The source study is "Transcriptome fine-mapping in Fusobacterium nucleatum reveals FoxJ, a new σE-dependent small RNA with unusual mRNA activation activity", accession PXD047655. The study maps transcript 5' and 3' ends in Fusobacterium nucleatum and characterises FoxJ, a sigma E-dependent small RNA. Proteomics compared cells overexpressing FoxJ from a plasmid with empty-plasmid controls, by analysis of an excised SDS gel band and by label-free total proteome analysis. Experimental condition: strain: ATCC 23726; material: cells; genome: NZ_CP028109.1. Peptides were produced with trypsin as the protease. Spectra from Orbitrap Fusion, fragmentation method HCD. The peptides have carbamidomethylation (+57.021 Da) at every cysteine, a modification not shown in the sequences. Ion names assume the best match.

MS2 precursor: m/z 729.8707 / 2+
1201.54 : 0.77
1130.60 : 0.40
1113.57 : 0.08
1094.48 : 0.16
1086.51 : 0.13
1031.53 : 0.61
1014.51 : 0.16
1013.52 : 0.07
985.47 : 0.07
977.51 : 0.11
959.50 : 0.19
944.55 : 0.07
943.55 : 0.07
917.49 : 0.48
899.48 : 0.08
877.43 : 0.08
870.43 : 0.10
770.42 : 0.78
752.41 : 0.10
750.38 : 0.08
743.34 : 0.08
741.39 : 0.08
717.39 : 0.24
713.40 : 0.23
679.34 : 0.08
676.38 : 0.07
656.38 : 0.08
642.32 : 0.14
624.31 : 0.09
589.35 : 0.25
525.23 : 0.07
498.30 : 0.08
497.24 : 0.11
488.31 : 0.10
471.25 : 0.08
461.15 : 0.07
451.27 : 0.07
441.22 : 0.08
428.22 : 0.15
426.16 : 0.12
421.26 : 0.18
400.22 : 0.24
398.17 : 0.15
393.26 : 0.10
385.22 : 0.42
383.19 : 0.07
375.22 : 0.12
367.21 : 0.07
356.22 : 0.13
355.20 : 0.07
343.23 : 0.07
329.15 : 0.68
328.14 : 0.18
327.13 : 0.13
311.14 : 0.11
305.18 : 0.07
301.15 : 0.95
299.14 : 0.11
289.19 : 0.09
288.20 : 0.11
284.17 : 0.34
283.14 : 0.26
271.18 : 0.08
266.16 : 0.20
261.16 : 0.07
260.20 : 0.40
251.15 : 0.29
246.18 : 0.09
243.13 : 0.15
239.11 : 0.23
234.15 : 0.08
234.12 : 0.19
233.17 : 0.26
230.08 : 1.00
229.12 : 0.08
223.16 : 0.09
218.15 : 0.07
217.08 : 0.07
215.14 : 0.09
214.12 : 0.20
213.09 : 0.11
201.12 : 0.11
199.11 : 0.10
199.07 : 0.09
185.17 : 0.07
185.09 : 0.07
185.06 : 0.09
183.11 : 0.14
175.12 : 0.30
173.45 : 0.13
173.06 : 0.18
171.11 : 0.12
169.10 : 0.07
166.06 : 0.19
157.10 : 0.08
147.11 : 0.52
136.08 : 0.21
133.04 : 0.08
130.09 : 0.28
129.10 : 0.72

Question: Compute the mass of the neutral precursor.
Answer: The expression (m/z − 1.00728) × 2 evaluates to 1457.727 Da.

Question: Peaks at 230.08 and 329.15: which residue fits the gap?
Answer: The gap amounts to 99.07; the matching residue is valine (V) at residue mass 99.07.

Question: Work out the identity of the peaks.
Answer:
230.08 → b3
301.15 → a4
770.42 → y8
129.10 → y1-H2O
329.15 → b4
1031.53 → y10
147.11 → y1
917.49 → y9
385.22 → y3
1130.60 → y11
284.17 → y2
130.09 → y1-NH3
400.22 → a5
713.40 → y7
214.12 → int(GGV)
266.16 → y2-H2O
173.06 → b2
1014.51 → y10-NH3
428.22 → b5
311.14 → b4-H2O
752.41 → y8-H2O
1113.57 → y11-NH3
498.30 → y4
656.38 → y6
899.48 → y9-H2O
1013.52 → y10-H2O
525.23 → b6-NH3
367.21 → y3-H2O

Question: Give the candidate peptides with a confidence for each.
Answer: N(deam)GGVVNFGGGTITHK
Conf.: almost certain